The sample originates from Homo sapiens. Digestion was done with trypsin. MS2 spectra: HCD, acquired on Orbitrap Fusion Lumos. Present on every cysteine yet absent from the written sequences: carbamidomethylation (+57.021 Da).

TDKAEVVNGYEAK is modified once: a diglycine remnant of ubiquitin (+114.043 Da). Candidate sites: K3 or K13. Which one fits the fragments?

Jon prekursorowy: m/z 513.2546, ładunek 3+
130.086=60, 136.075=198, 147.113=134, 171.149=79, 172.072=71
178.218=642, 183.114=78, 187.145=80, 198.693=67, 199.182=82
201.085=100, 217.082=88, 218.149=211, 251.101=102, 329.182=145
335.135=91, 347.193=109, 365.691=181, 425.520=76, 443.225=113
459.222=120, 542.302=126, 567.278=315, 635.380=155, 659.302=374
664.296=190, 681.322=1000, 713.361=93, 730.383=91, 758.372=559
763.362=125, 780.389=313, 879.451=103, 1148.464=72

y5+ at 567.278, b5+ at 659.302 and b6+ at 758.372: consistent with K3, not with K13. The site turns out to be K3: TDK[GG]AEVVNGYEAK.

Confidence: 0.99
Assigned peaks:
  130.086 y1-NH3+
  136.075 imm. Y
  147.113 y1+
  172.072 int(NG)
  201.085 int(AE)
  217.082 b2+
  218.149 y2+
  329.182 y3-H2O+
  335.135 int(NGY)
  347.193 y3+
  443.225 int(K[GG]AE)
  459.222 b3+
  567.278 y5+
  659.302 b5+
  664.296 y6-NH3+
  681.322 y6+
  758.372 b6+
  763.362 y7-NH3+
  780.389 y7+
  879.451 y8+